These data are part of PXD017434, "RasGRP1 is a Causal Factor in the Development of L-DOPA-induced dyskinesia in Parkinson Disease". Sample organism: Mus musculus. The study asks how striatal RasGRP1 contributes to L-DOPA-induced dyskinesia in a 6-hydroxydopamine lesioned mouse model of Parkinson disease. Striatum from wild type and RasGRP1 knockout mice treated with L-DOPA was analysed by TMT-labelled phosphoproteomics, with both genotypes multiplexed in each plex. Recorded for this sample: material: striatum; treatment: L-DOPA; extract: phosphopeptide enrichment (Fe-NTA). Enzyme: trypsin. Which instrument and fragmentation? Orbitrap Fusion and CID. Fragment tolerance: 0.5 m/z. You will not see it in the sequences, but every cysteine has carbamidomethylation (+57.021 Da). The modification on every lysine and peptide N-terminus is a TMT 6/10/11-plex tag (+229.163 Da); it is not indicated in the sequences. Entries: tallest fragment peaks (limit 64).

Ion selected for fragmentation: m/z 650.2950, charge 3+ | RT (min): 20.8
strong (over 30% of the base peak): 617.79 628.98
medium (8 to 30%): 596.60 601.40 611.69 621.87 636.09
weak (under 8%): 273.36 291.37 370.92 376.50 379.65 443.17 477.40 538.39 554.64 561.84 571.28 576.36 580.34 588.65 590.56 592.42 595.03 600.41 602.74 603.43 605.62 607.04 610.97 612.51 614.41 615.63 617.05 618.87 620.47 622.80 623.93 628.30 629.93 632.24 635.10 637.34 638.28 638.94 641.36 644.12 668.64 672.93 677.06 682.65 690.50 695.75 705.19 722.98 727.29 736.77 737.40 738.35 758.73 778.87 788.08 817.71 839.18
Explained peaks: y2 = 477.40 | y3 = 614.41 | y9^2+ = 611.69 | b5 = 727.29 | b9^2+ = 596.60 | b3-H3PO4 = 443.17 | precursor-H3PO4^3+ = 617.79
Best match: SGS[+79.9663]GEM[+15.9949]TSEGSHTK - 50%; S[+79.9663]GSGEM[+15.9949]TSEGSHTK - 40%
The peaks do not settle the modification site.
Protein match: Bridge-like lipid transfer protein family member 3B (Bltp3b, A2RSJ4) | Location: 986-999 | Protein's organism: Mus musculus